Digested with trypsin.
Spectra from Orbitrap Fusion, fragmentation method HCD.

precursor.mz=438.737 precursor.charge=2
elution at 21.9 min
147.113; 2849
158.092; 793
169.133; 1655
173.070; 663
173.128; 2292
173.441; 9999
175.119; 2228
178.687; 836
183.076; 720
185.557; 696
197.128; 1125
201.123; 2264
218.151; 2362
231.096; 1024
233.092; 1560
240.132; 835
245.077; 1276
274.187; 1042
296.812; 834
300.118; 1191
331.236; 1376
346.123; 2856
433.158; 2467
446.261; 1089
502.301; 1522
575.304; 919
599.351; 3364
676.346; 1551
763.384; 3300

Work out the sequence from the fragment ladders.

Precursor m/z 438.737, charge 2+, neutral mass 875.459 Da.

y series, C-terminal residue first, counted from water plus a proton (19.018):
y1 147.113: +128.095 = K
y2 218.151: +71.038 = A
y3 331.236: +113.085 = L/I
y4 446.261: +115.025 = D
y5 575.304: +129.043 = E
y6 676.346: +101.042 = T
y7 763.384: +87.038 = S
Subtracting the last y ion from MH+: 113.08 = L/I

Answer: the peptide is LSTEDLAK, with calculated mass 875.460 Da. These steps cannot tell L from I.

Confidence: 99%
Assigned peaks:
147.113  y1
218.151  y2
331.236  y3
446.261  y4
575.304  y5
676.346  y6
763.384  y7
201.123  b2
173.128  a2
346.123  int TED
433.158  int STED